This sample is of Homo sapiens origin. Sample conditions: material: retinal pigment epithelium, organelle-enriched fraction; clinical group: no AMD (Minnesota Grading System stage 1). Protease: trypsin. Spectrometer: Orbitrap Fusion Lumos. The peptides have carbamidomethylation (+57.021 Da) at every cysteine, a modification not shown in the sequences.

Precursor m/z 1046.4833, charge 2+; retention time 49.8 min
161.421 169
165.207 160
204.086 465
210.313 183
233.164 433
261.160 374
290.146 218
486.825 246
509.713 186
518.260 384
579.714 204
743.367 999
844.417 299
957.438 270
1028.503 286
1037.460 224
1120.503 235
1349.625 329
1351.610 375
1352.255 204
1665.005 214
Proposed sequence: FIIDDHTDYQTPQGENAK
Certainty: 90%
Other candidates: none found
PTMs: none
Formula: C91H134N24O33
Calculated mass: 2090.9545 Da
Mass error: -1.2 ppm
Backbone bonds with an ion: 7 of 17
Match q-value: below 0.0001
From protein: Solute carrier organic anion transporter family member 1C1 (SLCO1C1, Q9NYB5)
Protein's organism: Homo sapiens
Stretches of unproven order: F1-I2, I3-H6, T7-D8, P12-Q13, G14-K18
Peak identities: a2 233.16; b2 261.16; y5 518.26; y7 743.37; y8 844.42; b8 957.44; p-H2O++ 1037.46; b9 1120.50; b11 1349.63; y12 1351.61